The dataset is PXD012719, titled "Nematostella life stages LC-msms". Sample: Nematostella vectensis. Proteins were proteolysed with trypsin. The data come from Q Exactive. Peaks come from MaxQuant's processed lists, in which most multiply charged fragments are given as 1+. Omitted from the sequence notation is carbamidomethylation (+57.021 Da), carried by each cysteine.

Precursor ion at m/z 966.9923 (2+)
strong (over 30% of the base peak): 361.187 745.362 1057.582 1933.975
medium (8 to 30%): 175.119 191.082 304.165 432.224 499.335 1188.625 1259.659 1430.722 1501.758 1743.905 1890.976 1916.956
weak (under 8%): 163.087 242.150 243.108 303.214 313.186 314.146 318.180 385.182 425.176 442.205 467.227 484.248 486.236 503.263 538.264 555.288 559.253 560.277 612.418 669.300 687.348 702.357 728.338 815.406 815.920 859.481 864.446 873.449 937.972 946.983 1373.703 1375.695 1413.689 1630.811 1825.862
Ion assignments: 175.119 y1 +R | 303.214 y2 +K | 499.335 y4 +PV | 612.418 y5 +I | 859.481 y7 +SC | 1057.582 y9 +PT | 1188.625 y10 +M | 1259.659 y11 +A | 1373.703 y12 +N | 687.348 y12²⁺ | 1430.722 y13 +G | 1501.758 y14 +A | 815.406 y16²⁺ +GA | 191.082 b1 +(carb)-F | 304.165 b2 +L | 361.187 b3 +G | 432.224 b4 +A | 503.263 b5 +A | 560.277 b6 +G | 745.362 b8 +NA | 1413.689 y13-NH3 | 728.338 b8-NH3 | 163.087 a1 | 242.150 LGA internal | 243.108 AGN internal | 313.186 LGAA internal | 314.146 AAGN internal | 559.253 PTSCI internal
Interpretation: (carb)-FLGAAGNAMPTSCIPVKR
Assignment confidence: 0.85
Lower-ranked matches: none in contention
Modified residues: carbamylation on the N-terminus
Molecular formula: C83H137N25O24S2
Bond coverage: 14 of 17
Neutral mass: 1931.970 Da
Residues whose order the peaks leave open: P10-T11, S12-C13, P15-V16